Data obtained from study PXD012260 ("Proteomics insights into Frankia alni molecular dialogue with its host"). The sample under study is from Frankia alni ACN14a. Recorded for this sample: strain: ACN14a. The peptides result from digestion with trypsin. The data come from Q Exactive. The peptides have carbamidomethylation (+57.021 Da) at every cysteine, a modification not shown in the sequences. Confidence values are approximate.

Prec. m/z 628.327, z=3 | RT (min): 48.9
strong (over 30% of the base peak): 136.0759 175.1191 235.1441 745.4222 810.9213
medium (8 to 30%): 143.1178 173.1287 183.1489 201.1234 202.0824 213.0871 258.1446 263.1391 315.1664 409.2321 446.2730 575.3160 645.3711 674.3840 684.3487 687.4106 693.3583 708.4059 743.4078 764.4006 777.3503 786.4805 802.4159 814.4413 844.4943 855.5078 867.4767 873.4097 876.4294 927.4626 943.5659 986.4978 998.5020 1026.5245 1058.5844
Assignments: {"Y immonium": 136.0759, "y1": 175.1191, "a2": 235.1441, "b2": 263.1391, "y4": 446.2730, "y5": 575.3160, "y6": 674.3840, "y13²⁺": 684.3487, "y7": 745.4222, "y16-NH3²⁺": 802.4159, "y16²⁺": 810.9213, "y8": 844.4943, "y9": 943.5659, "y10": 1058.5844}
Peptide call: YVGPVDGHDVVAVESALR
Match confidence: 99%
Competing matches: none
Chemical formula: C83H131N23O27
Intensity explained: 55%
Cleavages seen: 10 of 17
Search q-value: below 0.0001
Source protein: 1-deoxy-D-xylulose-5-phosphate synthase (dxs, Q0RNZ8)
Residues: 310-327
Residues the ladder does not order: Y1-V2, G3-V5, D6-H8, S15-L17
Likely also present: RVTDVTAAPDPLAALSQR, 3+, precursor 627.68. Ions: y6 645.3711, b7 743.4078, b8 814.4413, y8 855.5078, b10 1026.5245